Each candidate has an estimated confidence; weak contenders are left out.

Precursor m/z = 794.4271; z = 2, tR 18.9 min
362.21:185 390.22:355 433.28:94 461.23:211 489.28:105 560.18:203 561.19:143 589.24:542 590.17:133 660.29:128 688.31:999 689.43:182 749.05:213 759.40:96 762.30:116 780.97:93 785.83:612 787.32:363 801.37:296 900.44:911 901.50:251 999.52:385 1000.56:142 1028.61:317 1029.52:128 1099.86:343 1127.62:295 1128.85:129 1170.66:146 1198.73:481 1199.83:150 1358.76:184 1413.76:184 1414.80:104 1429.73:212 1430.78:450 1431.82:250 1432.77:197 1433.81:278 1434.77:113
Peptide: [+229.1629]-C[+57.0215]AQVVLQAANER
Assignment confidence: confident
Runners-up: nothing close
Calculated monoisotopic mass: 1586.8402 Da; Precursor mass error: -0.3 ppm; Explained intensity: 73%; Backbone bonds with an ion: 9 of 11; Source protein: Fascin (FSCN1, Q16658); Protein positions: 260-271; Taxon: Homo sapiens; Specificity: one end was not made by the enzyme; Residues whose order the peaks leave open: L6-Q7, N10-E11
Annotated peaks: a1 at 362.21, b1 at 390.22, a2 at 433.28, b2 at 461.23, y4 at 489.28, y5 at 560.18, b3 at 589.24, b3 M+1 at 590.17, a4 at 660.29, y6 or b4 at 688.31, a5 at 759.40, p-H2O 2+ at 785.83, b5 at 787.32, y7 at 801.37, y8 at 900.44, y8 M+1 at 901.50, y9 at 999.52, y9 M+1 at 1000.56, b7 at 1028.61, b7 M+1 at 1029.52, y10 at 1127.62, b9 at 1170.66, y11 at 1198.73, y11 M+1 at 1199.83, b11 at 1413.76, b11 M+1 at 1414.80

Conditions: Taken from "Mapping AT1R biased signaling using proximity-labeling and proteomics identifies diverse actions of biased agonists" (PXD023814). Sample from Homo sapiens. Doxycycline-induced AT1R-APEX cells, biotin-phenol/H2O2 labeling, TCA precipitation, streptavidin enrichment, LysC/trypsin on-bead digestion, SL-TMT labeling and pooling, Sep-Pak C18; Orbitrap Fusion / Fusion Lumos LC-MS/MS. Recorded for this sample: material: cells (streptavidin-enriched proximity-labeled proteins); genotype: doxycycline-inducible AT1R-APEX overexpression; extract: biotin-streptavidin enrichment; method: TMT multiplexed labeling, Orbitrap. Proteins were cut into peptides with trypsin. Fragmentation was carried out by CID. Low-resolution MS/MS; allow 0.5 m/z on fragment masses.